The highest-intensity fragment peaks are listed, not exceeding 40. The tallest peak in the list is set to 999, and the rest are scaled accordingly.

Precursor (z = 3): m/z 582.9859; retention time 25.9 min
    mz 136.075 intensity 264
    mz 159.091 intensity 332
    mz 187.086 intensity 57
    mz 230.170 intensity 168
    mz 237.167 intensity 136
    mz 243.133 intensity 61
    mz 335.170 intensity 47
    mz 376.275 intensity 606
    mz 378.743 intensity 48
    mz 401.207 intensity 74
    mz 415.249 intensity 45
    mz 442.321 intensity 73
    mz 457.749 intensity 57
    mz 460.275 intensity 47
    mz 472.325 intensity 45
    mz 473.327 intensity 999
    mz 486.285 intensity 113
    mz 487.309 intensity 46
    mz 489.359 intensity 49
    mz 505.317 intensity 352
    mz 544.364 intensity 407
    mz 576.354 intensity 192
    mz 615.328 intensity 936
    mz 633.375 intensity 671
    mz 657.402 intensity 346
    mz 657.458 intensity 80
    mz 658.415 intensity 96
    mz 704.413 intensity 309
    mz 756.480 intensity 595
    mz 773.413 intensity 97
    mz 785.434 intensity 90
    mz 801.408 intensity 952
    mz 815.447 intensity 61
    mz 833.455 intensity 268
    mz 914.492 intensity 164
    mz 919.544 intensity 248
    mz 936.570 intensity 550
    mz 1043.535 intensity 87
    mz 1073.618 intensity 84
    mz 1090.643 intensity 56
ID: [+229.1629]-NAAEWIEAGAEK[+229.1629] [very strong, 99%]
PTMs: a TMT 6/10/11-plex tag on the N-terminus and a TMT 6/10/11-plex tag on K12; Formula: C72[13C]8H125N17[15N]2O24; Calculated mass: 1745.9354 Da; Intensity explained: 55%; Bonds covered: 10 of 11; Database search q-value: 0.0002
Annotation:
W immonium 159.091
cleaved tag 230.170
int(IE) 243.133
y_1 376.275
b_2 415.249
b_3 486.285
y_2-H2O 487.309
y_2 505.317
y_3 576.354
b_4 615.328
y_4 633.375
y_5 704.413
a_5 773.413
b_5 801.408
y_6-H2O 815.447
y_6 833.455
b_6 914.492
b_7 1043.535

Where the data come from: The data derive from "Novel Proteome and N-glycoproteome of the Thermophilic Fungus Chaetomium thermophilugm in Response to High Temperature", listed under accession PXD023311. Taxon: Thermochaetoides thermophila. The enzyme used for digestion was trypsin. How were the spectra acquired? On Q Exactive Plus, using HCD.